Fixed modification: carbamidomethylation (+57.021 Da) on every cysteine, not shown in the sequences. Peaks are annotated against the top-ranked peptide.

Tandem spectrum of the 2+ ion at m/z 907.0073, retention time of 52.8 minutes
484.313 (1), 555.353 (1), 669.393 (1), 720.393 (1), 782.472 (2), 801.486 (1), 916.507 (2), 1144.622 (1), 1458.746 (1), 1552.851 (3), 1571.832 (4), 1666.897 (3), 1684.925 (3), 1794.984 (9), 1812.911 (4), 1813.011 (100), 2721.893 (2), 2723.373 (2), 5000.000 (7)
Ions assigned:
y7	801.486
y8	916.507
y10	1144.622
y13	1458.746
y14	1571.832
y15	1684.925
b4	484.313
b5	555.353
b6	669.393
b7	782.472
b13++	720.393
b14	1552.851
b15	1666.897
p	1813.011
What it could be:
1. KLLEANIDDAKDLLNK [99%]
Modified residues: none
Molecular formula: C79H137N21O27
Share of listed intensity explained: 83%
Bond coverage: 12 of 15
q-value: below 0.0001
Order not shown by the fragments: A10-L13

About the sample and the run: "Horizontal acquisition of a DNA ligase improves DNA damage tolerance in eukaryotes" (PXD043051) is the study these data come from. Origin (species): Adineta vaga. Conditions of this sample: material: whole animal soluble protein extract. The peptides come from proteins digested with trypsin. The mass spectrometer used for acquisition was timsTOF Pro.